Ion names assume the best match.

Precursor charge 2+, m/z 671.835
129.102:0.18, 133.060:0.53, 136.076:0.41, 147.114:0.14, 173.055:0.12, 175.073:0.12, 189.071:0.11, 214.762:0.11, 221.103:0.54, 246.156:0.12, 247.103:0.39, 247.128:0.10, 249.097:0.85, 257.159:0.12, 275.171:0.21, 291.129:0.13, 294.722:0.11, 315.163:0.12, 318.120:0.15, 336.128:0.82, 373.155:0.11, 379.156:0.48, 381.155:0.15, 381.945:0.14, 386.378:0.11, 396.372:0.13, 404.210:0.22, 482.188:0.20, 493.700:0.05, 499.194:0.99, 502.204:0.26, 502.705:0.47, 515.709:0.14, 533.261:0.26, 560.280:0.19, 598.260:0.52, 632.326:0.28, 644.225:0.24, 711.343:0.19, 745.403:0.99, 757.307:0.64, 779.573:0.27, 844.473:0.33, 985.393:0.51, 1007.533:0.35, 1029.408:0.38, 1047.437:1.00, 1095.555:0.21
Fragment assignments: y1 +K (147.114), y2 +Q (275.171), y3 +E (404.210), y4 +E (533.261), y5 +V (632.326), y6 +I (745.403), y7 +V (844.473), y8 +Y (1007.533), b2 +(pyro)-QH (249.097), b3 +S (336.128), b4 +Y (499.194), b5 +V (598.260), b6 +I (711.343), y1-H2O (129.102), y2-H2O (257.159), b3-H2O (318.120), a2 (221.103), Imm-Y (136.076)
First choice: (pyro)-QHSYVIVEEQK
Confidence: firm, 99%
Chemical formula: C60H91N15O20 | Theoretical neutral mass: 1341.6565 Da | Explained intensity: 50% | Bonds covered: 9 of 10 | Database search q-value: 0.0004 | Source protein: Chromo domain-containing protein (GSPATT00003624001, A0E644) | Residues: 216-226 | Organism: Paramecium tetraurelia | Observed mass: 1341.655 Da | Order not shown by the fragments: Q1-H2

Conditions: Source organism: Paramecium tetraurelia. Proximity-labelled proteins separated in gel; plugs destained, reduced (DTT), alkylated (IAA), trypsin digested, ZipTip desalted; nano-LC C18 98-min gradient on Q Exactive Plus, positive mode, Top20 HCD DDA. Proteolytic enzyme: trypsin.